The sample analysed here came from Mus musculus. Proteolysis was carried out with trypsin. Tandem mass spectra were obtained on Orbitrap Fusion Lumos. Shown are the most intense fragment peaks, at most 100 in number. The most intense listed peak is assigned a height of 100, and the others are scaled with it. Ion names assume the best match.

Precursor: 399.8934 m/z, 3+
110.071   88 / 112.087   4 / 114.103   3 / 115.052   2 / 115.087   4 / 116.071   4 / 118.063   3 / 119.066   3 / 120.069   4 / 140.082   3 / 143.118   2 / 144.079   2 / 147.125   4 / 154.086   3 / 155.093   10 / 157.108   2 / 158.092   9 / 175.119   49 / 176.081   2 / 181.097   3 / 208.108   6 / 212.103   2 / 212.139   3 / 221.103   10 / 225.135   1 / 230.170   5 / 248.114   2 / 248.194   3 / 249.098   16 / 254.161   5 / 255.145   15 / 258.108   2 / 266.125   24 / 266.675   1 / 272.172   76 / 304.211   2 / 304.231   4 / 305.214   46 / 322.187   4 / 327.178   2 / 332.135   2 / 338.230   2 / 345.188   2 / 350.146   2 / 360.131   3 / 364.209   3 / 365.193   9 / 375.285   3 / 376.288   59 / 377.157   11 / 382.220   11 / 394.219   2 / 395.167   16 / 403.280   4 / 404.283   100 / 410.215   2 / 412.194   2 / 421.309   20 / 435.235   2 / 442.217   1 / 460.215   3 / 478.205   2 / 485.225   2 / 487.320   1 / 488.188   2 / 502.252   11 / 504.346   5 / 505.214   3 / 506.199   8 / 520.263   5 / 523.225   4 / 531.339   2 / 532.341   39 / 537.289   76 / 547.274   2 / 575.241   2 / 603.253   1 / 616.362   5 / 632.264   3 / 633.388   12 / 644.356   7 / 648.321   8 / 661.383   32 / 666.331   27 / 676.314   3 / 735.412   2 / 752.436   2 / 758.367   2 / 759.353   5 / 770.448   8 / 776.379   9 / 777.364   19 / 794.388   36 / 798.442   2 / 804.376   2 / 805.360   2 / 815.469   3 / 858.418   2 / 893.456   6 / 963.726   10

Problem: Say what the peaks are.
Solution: y1 +R (175.119), y2 +P (272.172), y4 +HQ (537.289), y5 +E (666.331), y6 +Q (794.388), b1 +[+304.2071]-V (404.283), b2 +Q (532.341), b3 +E (661.383), b4 +H (798.442), y1-18 (157.108), y1-17 (158.092), y2-18 (254.161), y2-17 (255.145), y3-18 (382.220), y4-17 (520.263), y5-18 (648.321), y6-18 (776.379), y6-17 (777.364), b3-17 (644.356), a1 (376.288), a2 (504.346), a3 (633.388), a4 (770.448), parent-17^3 (394.219), QE internal (258.108), HQ internal (266.125), QEH-18 internal (377.157), QEH internal (395.167), QEHQ internal (523.225), H immonium (110.071), R-17 immonium (112.087), tag ion (305.214)

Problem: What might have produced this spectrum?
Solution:
* [+304.2071]-VQEHQPR (firm)

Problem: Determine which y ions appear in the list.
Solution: y1, y2, y4, y5 and y6.